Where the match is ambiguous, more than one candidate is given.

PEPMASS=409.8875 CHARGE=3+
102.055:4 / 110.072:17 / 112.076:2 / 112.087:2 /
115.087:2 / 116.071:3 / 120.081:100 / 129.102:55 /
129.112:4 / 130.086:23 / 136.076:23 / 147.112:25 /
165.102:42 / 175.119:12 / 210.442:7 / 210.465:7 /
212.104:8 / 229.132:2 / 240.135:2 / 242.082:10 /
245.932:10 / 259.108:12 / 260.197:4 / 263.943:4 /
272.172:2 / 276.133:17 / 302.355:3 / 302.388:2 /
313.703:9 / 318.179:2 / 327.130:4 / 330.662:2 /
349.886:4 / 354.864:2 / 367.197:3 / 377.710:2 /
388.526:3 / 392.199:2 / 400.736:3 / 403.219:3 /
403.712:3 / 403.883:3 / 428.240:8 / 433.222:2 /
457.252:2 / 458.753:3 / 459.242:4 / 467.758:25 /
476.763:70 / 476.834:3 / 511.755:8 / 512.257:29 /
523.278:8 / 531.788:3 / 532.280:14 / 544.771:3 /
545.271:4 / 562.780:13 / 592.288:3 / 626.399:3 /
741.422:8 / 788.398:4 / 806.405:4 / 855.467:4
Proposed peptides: {"FQPNDHKTIK": 0.99}
Elemental formula: C55H86N16O16
Calculated mass: 1226.6408 Da
Share of listed intensity explained: 61%
Protein: Mitogen-activated protein kinase kinase kinase 4 (MAP3K4, Q9Y6R4)
Taxon: Homo sapiens
Order not fixed by the main ion series: F1-Q2, H6-T8
Annotation:
102.055:4 n/a / 110.072:17 H immonium / 112.076:2 n/a / 112.087:2 n/a /
115.087:2 n/a / 116.071:3 n/a / 120.081:100 F immonium / 129.102:55 y1-H2O+ /
129.112:4 n/a / 130.086:23 y1-NH3+ / 136.076:23 n/a / 147.112:25 y1+ /
165.102:42 n/a / 175.119:12 n/a / 210.442:7 n/a / 210.465:7 n/a /
212.104:8 internal-PN / 229.132:2 n/a / 240.135:2 n/a / 242.082:10 n/a /
245.932:10 n/a / 259.108:12 b2-NH3+ / 260.197:4 y2+ / 263.943:4 n/a /
272.172:2 n/a / 276.133:17 b2+ / 302.355:3 n/a / 302.388:2 n/a /
313.703:9 y5++ / 318.179:2 y8+++ / 327.130:4 internal-PND / 330.662:2 n/a /
349.886:4 n/a / 354.864:2 n/a / 367.197:3 n/a / 377.710:2 n/a /
388.526:3 n/a / 392.199:2 n/a / 400.736:3 n/a / 403.219:3 n/a /
403.712:3 n/a / 403.883:3 precursor-H2O+++ / 428.240:8 y7++ / 433.222:2 n/a /
457.252:2 n/a / 458.753:3 n/a / 459.242:4 n/a / 467.758:25 y8-H2O++ /
476.763:70 y8++ / 476.834:3 n/a / 511.755:8 n/a / 512.257:29 n/a /
523.278:8 n/a / 531.788:3 y9-H2O++ / 532.280:14 y9-NH3++ / 544.771:3 n/a /
545.271:4 n/a / 562.780:13 n/a / 592.288:3 n/a / 626.399:3 y5+ /
741.422:8 y6+ / 788.398:4 n/a / 806.405:4 n/a / 855.467:4 y7+

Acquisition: Sample: Homo sapiens. Sample conditions: material: cultured breast cancer cells; fraction: 01. Enzyme used for proteolysis: trypsin. Dissociation method: HCD.